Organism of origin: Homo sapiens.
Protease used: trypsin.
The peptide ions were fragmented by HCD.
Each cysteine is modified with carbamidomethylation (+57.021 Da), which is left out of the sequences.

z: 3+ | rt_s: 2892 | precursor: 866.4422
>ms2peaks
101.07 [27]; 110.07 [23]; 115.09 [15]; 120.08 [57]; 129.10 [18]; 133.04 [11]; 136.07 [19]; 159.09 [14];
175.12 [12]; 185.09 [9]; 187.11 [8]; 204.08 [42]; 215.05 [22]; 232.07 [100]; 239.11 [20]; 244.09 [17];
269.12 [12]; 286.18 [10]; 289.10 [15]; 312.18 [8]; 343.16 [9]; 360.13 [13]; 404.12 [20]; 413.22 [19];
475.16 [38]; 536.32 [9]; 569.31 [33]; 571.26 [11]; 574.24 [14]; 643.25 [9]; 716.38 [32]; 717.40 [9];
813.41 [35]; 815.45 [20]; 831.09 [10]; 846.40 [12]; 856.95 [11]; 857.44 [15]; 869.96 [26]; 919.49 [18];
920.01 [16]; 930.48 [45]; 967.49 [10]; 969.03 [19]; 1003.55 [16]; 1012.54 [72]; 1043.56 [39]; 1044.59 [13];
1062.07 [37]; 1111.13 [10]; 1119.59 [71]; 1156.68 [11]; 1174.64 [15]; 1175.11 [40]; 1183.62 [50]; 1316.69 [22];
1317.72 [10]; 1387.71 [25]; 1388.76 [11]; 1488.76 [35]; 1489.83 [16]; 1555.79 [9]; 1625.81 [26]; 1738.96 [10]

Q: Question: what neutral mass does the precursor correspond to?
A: The neutral mass is 2596.305 Da, from (m/z − 1.00728) × 3.

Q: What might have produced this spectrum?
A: ACQDVSVVIHTACIIDVFGVTHR
Chance of being right: 99%

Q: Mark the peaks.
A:
y1 175.12
y2 312.18
y3 413.22
y5 569.31
y6 716.38
y7 815.45
y8 930.48
y9 1043.56
y11 1316.69
y12 1387.71
y13 1488.76
y14 1625.81
y14²⁺ 813.41
y15²⁺ 869.96
y16²⁺ 919.49
y17²⁺ 969.03
y18²⁺ 1012.54
y19²⁺ 1062.07
y20²⁺ 1119.59
y21²⁺ 1183.62
b2 232.07
b3 360.13
b4 475.16
b5 574.24
y18-H2O²⁺ 1003.55
y21-NH3²⁺ 1175.11
b6-H2O 643.25
a2 204.08
internal-VS 187.11
internal-HT 239.11
internal-QD 244.09
internal-VSV 286.18
internal-CQ 289.10
internal-QDV 343.16
internal-CQD 404.12
immonium Q 101.07
immonium H 110.07
immonium F 120.08
immonium C(cam) 133.04

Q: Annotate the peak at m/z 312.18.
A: Ion: y2. m/z: 312.18. Corresponds to the last 2 residues (HR), charge 1+.